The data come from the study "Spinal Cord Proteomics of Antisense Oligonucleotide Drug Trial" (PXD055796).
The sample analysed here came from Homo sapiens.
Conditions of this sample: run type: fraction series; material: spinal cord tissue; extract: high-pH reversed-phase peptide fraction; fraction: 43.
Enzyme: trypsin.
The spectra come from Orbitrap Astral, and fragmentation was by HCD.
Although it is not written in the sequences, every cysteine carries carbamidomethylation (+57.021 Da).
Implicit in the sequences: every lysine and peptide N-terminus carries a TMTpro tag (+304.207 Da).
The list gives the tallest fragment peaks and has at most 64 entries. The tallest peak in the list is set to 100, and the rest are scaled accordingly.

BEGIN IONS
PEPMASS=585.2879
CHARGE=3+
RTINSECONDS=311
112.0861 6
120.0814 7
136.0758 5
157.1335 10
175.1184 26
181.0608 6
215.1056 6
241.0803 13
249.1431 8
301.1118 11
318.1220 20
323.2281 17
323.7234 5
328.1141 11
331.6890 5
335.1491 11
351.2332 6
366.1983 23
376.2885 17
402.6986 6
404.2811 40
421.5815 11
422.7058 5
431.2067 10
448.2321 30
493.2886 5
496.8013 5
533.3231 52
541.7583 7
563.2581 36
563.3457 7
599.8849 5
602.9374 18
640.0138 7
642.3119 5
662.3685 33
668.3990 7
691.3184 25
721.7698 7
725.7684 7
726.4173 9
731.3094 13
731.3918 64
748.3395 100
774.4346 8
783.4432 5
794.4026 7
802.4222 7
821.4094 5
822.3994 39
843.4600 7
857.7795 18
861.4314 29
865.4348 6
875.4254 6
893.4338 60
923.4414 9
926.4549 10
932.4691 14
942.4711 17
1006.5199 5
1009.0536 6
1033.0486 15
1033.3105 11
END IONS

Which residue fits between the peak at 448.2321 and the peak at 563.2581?
gap=115.0260; residue=aspartate (D); residue mass=115.0269

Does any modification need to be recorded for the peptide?
No modifications to list.

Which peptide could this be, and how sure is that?
VEECALGQDLCR
Certainty: 0.99

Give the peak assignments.
112.09 → immonium R-NH3
175.12 → y1
301.11 → int. GQD
318.12 → y2-NH3
335.15 → y2
376.29 → a1
404.28 → b1
422.71 → y7-NH3++
431.21 → y3-NH3
448.23 → y3
533.32 → b2
563.26 → y4
662.37 → b3
691.32 → y5
731.31 → y6-NH3
748.34 → y6
794.40 → a4
822.40 → b4
861.43 → y7
865.43 → a5
875.43 → b5-H2O
893.43 → b5
932.47 → y8
1006.52 → b6

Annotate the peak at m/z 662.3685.
The ion at m/z 662.3685 is b3, corresponding to the first 3 residues (VEE), charge 1+.